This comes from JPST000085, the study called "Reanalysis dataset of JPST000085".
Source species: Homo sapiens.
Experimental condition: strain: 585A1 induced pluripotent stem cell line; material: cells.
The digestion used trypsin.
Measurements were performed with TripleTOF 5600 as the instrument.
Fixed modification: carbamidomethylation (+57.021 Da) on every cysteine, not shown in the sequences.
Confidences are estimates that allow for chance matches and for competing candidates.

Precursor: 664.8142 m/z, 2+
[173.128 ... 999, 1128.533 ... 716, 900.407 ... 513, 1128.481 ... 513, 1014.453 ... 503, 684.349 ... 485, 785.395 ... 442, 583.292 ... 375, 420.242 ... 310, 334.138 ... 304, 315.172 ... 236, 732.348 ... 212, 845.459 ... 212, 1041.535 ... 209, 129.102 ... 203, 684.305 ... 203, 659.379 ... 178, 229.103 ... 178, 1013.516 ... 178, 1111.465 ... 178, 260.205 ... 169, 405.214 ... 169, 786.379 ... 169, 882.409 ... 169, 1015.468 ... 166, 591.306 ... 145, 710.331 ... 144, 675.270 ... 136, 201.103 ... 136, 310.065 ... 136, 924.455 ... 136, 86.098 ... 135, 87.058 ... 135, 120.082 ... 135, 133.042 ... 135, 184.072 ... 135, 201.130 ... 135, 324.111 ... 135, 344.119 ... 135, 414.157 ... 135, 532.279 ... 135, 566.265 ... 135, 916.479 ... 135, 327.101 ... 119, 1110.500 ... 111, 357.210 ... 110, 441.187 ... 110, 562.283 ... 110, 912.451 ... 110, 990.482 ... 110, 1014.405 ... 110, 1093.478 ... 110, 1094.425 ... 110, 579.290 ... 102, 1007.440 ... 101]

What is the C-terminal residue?
K = lysine.

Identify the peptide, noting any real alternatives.
SINNDTTYCIK (secure)

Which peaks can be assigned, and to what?
mz,ion
86.098,imm. L/I
129.102,y1-H2O
133.042,imm. C(cam)
173.128,a2
315.172,b3
344.119,int. NND
566.265,y4-NH3
583.292,y4
684.349,y5
785.395,y6
882.409,y7-H2O
900.407,y7
1014.453,y8
1110.500,y9-H2O
1111.465,y9-NH3
1128.481,y9

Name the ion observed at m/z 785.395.
Peak at m/z 785.395, assigned y6: the last 6 residues (TTYCIK), charge 1+.